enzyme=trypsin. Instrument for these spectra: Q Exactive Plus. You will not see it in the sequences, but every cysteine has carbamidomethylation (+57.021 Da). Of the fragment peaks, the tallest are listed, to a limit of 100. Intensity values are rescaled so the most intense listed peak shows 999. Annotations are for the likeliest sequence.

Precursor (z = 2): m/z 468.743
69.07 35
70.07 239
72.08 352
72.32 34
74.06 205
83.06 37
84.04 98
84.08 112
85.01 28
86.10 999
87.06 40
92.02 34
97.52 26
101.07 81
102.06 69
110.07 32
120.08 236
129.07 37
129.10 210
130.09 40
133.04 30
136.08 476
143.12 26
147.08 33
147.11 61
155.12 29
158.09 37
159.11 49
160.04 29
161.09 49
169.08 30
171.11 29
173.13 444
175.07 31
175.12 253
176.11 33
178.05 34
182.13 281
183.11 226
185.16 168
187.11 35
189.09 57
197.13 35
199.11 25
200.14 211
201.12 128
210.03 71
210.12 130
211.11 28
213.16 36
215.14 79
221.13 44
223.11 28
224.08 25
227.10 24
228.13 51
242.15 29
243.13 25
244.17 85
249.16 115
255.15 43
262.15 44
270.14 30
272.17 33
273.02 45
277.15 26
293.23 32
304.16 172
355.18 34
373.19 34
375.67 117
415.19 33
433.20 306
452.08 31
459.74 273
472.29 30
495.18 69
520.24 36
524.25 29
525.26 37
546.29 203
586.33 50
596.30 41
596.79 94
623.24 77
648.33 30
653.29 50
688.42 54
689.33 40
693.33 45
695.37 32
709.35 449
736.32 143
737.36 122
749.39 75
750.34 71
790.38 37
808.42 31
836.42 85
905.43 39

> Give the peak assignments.
y1 +R at 175.12, y2 +E at 304.16, y3 +E at 433.20, y4 +I at 546.29, y5 +Y at 709.35, y5^2 at 355.18, y6 +V at 808.42, b2 +QV at 228.13, y1-NH3 at 158.09, y3-H2O at 415.19, b2-H2O at 210.12, b2-NH3 at 211.11, b3-H2O at 373.19, a1 at 101.07, a2 at 200.14, p-H2O^2 at 459.74, IE-CO internal at 215.14, IE internal at 243.13, YI-CO internal at 249.16, YI internal at 277.15, immonium V at 72.08, immonium E-H2O at 84.04, immonium L/I at 86.10, immonium E at 102.06, immonium Y at 136.08

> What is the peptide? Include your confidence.
QVYIEER (prob. 99%)

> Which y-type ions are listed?
y1, y2, y3, y4, y5 and y6.

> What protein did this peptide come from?
Uncharacterized protein (AN1_LOCUS24596, A0A5S9YAR6), residues 391 to 397 (not unique: other genes encoding it, 3).